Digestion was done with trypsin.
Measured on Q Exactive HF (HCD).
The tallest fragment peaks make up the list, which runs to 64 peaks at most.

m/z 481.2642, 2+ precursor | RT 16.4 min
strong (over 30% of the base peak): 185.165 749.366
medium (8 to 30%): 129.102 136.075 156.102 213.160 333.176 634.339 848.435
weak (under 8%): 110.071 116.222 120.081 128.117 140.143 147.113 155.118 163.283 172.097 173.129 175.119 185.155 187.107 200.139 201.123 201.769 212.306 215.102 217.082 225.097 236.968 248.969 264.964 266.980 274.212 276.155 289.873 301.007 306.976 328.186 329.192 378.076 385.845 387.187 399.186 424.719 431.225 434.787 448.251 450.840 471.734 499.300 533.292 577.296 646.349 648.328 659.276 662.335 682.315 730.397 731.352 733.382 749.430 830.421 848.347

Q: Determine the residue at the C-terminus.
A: K = lysine.

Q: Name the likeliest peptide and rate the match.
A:
#1 LVDTK(+72.02)GEK [0.90]

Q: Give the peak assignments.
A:
mz,ion
147.113,y1
276.155,y2
333.176,y3
533.292,y4
634.339,y5
749.366,y6
848.435,y7
424.719,y7(2+)
213.160,b2
328.186,b3
129.102,y1-18
731.352,y6-18
830.421,y7-18
185.165,a2
187.107,int(VD-28)
215.102,int(VD)
217.082,int(DT)
387.187,int(K(+72.02)GE)

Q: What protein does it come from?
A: Digestive cysteine proteinase 1 isoform X1 (LOC113212999, A0A6J1TAC5, Frankliniella occidentalis), residues 148 to 155.

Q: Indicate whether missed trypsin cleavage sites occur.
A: There are none.

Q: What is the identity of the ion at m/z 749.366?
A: The peak at m/z 749.366 belongs to y6, i.e. the last 6 residues (DTKGEK), charge 1+.